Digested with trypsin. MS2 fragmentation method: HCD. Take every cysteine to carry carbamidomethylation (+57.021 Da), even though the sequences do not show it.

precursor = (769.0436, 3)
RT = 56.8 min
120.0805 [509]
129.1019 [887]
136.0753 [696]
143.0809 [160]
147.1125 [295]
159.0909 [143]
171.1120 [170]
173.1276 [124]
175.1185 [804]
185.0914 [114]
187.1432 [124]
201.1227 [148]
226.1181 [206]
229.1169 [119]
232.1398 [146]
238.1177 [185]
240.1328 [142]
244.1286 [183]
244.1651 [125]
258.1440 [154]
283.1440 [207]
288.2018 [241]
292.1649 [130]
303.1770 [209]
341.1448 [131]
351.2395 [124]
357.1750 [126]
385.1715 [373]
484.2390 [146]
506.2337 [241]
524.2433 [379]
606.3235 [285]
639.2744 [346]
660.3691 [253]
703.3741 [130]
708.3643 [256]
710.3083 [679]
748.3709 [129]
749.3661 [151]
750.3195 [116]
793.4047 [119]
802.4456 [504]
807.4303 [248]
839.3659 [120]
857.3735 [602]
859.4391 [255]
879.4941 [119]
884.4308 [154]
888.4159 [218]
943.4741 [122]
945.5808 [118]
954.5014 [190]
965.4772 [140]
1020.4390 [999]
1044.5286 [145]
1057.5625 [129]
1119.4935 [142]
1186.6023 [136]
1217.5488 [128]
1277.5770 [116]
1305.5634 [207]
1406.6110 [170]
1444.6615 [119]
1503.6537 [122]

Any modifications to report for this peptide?
Yes. Mods: carbamylation on the N-terminus.

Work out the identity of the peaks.
120.0805 → immonium F
136.0753 → immonium Y
143.0809 → b1+
175.1185 → y1+
201.1227 → EV-CO internal
226.1181 → b2-H2O+
229.1169 → EV internal
244.1286 → b2+
292.1649 → YK internal
385.1715 → PTGE internal
484.2390 → PTGEV internal
506.2337 → y4-H2O+
524.2433 → y4+
606.3235 → b5+
639.2744 → y5+
703.3741 → b6+
710.3083 → y6+
802.4456 → b7+
839.3659 → y7-H2O+
857.3735 → y7+
1020.4390 → y8+
1057.5625 → b10+
1119.4935 → y9+
1186.6023 → b11+
1305.5634 → y11+
1406.6110 → y12+
1503.6537 → y13+

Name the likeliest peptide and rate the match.
(+43.01)-VTYKAPVPTGEVYFADSFDR (99%)

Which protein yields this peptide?
Calnexin (CANX, P27824), residues 58 to 77.

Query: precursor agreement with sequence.
With a calculated m/z of 769.0427, the error comes to +1.2 ppm.

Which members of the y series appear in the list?
y1, y4, y5, y6, y7, y8, y9, y11, y12 and y13.